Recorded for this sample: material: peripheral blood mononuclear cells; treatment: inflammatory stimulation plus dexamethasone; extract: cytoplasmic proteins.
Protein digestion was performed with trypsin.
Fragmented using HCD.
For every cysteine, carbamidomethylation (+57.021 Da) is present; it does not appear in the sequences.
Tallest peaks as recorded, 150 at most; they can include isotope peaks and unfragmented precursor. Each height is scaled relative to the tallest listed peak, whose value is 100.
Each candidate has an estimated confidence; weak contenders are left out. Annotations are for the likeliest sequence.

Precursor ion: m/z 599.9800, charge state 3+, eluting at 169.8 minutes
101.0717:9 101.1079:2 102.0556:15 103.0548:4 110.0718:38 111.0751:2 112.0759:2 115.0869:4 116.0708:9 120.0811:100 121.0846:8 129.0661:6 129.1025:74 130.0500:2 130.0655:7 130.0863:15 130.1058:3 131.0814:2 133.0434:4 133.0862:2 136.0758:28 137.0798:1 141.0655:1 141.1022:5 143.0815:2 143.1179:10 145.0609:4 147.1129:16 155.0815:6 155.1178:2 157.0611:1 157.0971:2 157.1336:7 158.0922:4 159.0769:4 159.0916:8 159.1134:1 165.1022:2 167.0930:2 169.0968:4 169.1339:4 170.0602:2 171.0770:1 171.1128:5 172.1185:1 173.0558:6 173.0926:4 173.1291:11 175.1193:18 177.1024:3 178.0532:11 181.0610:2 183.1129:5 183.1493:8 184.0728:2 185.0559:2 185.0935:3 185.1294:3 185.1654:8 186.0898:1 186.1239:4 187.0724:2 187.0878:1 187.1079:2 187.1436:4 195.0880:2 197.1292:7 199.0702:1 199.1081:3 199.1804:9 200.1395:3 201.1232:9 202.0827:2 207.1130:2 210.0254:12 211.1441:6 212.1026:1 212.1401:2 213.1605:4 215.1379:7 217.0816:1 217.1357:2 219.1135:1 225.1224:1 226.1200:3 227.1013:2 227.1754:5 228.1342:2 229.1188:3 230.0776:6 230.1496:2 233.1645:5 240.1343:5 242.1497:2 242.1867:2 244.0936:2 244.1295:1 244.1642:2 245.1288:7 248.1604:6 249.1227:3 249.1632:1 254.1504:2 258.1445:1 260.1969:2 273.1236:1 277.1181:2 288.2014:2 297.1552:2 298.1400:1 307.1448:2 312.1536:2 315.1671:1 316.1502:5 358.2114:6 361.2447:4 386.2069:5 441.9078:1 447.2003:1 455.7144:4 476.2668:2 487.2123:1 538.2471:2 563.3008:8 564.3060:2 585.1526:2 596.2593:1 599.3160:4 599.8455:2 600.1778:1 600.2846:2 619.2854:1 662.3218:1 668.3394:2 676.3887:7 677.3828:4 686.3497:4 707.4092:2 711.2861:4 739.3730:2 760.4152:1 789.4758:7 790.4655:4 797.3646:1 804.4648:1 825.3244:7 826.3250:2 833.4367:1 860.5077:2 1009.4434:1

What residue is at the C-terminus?
K, lysine.

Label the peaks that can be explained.
147.1129	y1
248.1604	y2
361.2447	y3
476.2668	y4
563.3008	y5
676.3887	y6
789.4758	y7
860.5077	y8
711.2861	b7
825.3244	b8
1009.4434	b10
129.1025	y1-H2O
130.0863	y1-NH3
230.1496	y2-H2O
116.0708	y2-NH3^2+
172.1185	y3-H2O^2+
101.1079	imm(K)
110.0718	imm(H)
111.0751	imm(H) isotope
249.1632	y2 isotope
564.3060	y5 isotope
826.3250	b8 isotope

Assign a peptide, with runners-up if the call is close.
(+43.01)-N(+0.98)GGLGHMNIALLSDLTK 95%

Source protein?
Thioredoxin-dependent peroxide reductase, mitochondrial (PRDX3, P30048), residues 150 to 166.

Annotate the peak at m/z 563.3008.
Peak m/z 563.3008 -> y5: the last 5 residues (SDLTK), charge 1+.

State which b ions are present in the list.
b7, b8 and b10.